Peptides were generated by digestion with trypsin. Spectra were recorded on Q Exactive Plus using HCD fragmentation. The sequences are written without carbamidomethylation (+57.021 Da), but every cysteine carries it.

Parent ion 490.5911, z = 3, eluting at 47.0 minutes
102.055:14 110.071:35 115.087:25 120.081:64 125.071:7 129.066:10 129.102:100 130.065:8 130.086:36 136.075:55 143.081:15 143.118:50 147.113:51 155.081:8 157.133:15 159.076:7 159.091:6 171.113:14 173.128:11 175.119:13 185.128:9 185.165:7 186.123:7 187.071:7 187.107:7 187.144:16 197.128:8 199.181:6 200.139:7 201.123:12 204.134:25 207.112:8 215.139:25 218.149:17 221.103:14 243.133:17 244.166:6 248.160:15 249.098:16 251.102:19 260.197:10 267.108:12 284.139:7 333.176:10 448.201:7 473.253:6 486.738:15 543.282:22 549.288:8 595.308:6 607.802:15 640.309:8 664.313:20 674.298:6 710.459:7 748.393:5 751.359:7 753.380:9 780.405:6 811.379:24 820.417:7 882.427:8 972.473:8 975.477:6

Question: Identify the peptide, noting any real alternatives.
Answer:
1. AALELAARPEN[Deamidated]EGK, high

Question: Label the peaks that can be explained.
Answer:
102.06  imm(E)
115.09  a2
125.07  b2-H2O
129.10  y1-H2O
130.09  y1-NH3
143.08  b2
147.11  y1
186.12  y2-H2O
187.11  y2-NH3
204.13  y2
333.18  y3
448.20  y4
486.74  y9²⁺
543.28  y10²⁺
607.80  y11²⁺
674.30  y6
972.47  y9

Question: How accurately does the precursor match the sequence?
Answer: Theory gives m/z 490.5913; the error is then -0.5 ppm.